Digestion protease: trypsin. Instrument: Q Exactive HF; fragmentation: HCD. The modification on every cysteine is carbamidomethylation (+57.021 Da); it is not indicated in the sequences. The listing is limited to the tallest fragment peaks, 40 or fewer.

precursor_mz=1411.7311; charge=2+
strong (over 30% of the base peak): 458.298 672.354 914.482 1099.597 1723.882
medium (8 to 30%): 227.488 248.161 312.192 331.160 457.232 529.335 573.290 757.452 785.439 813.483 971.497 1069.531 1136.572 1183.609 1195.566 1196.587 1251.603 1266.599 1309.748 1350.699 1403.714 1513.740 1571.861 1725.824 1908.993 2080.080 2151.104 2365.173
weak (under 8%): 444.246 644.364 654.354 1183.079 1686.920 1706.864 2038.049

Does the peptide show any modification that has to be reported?
None to report.

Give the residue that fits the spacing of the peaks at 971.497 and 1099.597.
gap=128.100; residue=lysine (K); residue mass=128.095

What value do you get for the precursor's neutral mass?
A neutral mass of 2821.448 Da follows from (m/z − 1.00728) × 2.

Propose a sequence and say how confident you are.
1. SKDIEVLEGKPIYVDCYGNLAPLTK - 99%

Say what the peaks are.
248.161  y2
312.192  int PLT
331.160  b3
444.246  b4
457.232  int DIEV
458.298  y4
529.335  y5
573.290  b5
644.364  a6
654.354  b6-H2O
672.354  b6
785.439  b7
813.483  y8
914.482  b8
971.497  b9
1099.597  b10
1136.572  y10
1183.079  b21^2
1251.603  y11
1309.748  b12
1513.740  y13
1571.861  b14
1686.920  b15
1706.864  y15-NH3
1723.882  y15
1908.993  y17
2038.049  y18
2151.104  y19
2365.173  b21

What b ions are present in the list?
b3, b4, b5, b6, b7, b8, b9, b10, b12, b14, b15 and b21.

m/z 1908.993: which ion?
m/z 1908.993 is labelled y17, which refers to the last 17 residues (GKPIYVDCYGNLAPLTK), charge 1+.

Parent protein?
Ankyrin 3 (ANK3, A0AAA9RXF1), residues 1354 to 1378.

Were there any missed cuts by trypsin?
After K2; 1 in total.